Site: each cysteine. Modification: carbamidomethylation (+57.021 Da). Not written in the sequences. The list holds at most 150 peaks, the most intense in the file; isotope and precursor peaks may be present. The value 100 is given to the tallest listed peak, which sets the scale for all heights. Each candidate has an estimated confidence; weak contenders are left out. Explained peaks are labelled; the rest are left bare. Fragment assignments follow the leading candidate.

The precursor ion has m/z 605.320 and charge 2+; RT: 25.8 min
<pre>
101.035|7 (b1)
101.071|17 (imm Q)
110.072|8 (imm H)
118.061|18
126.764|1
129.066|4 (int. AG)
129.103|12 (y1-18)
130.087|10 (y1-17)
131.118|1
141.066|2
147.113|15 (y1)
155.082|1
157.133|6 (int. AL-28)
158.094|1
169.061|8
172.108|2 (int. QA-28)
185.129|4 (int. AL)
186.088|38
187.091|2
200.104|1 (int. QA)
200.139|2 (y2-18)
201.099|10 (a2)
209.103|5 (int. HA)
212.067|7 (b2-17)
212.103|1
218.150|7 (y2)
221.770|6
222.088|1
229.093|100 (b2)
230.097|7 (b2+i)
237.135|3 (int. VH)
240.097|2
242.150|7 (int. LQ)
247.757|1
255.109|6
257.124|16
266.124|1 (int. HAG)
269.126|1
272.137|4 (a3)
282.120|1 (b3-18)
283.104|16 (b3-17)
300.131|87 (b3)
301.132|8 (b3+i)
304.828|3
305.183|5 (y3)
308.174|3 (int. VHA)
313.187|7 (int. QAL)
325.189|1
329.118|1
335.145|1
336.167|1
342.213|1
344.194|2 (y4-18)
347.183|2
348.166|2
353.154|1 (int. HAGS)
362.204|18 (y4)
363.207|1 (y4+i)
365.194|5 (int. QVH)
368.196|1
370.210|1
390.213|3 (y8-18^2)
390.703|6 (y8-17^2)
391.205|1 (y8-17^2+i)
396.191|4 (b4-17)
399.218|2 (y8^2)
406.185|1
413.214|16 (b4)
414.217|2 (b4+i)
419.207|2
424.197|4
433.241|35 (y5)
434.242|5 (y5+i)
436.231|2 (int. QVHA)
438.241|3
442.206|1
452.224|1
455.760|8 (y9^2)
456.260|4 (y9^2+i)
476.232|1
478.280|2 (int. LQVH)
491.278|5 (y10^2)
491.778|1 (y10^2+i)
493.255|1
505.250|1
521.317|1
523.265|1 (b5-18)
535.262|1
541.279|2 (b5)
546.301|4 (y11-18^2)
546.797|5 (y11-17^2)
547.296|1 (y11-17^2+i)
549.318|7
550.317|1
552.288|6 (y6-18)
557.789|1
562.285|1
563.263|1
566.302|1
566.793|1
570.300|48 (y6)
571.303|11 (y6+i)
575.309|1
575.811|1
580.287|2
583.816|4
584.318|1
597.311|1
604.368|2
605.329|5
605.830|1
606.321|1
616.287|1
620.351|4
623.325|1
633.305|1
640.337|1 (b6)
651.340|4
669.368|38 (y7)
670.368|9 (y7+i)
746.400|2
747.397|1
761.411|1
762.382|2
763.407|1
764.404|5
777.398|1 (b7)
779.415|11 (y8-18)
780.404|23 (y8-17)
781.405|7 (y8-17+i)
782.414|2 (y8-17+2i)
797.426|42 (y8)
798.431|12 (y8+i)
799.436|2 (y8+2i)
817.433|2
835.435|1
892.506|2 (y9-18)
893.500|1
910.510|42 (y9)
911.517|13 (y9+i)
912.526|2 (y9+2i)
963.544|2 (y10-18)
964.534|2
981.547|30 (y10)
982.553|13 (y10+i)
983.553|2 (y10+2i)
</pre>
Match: [+43.0058]-GQALQVHAGSAK
Match confidence: firm, 99%
Other possibilities: none
Theoretical neutral mass: 1208.6262 Da; Organism: Homo sapiens

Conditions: Sample: Homo sapiens. Conditions of this sample: material: liver tissue; method: LC-MS/MS, Q Exactive HF. Peptides were generated by digestion with trypsin. Spectra were acquired by HCD fragmentation.